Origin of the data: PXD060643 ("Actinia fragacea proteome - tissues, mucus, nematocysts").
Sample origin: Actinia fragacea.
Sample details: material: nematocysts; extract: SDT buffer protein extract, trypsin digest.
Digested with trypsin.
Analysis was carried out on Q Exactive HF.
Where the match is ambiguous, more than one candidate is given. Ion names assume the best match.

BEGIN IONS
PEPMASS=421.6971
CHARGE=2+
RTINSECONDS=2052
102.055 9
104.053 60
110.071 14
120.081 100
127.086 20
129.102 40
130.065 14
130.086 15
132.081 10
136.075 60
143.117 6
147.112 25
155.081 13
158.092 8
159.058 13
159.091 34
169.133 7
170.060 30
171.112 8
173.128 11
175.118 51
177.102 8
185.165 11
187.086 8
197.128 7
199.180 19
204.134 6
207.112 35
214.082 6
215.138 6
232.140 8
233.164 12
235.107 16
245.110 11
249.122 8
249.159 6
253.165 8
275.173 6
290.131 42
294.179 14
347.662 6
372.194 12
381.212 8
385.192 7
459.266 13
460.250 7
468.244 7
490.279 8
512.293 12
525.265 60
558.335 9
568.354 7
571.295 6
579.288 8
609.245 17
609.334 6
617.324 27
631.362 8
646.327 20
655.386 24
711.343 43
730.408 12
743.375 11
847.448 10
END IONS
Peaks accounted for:
mz,ion
120.081,Imm-F
525.265,y5
104.053,Imm-M
711.343,y6
290.131,a2
129.102,y1-H2O
159.091,Imm-W
147.112,y1
130.086,y1-NH3
294.179,y2
381.212,y3
468.244,y4
347.662,y6-NH3++
Sequence: MWGSSFK, probability 99%
Mods: none
Monoisotopic mass: 841.3793 Da
Precursor error: +0.5 ppm
Backbone bonds with an ion: 6 of 6
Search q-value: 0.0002
Protein: Folate receptor gamma-like (LOC116300011, A0A6P8IER8)
Position in protein: 181-187
Order not shown by the fragments: none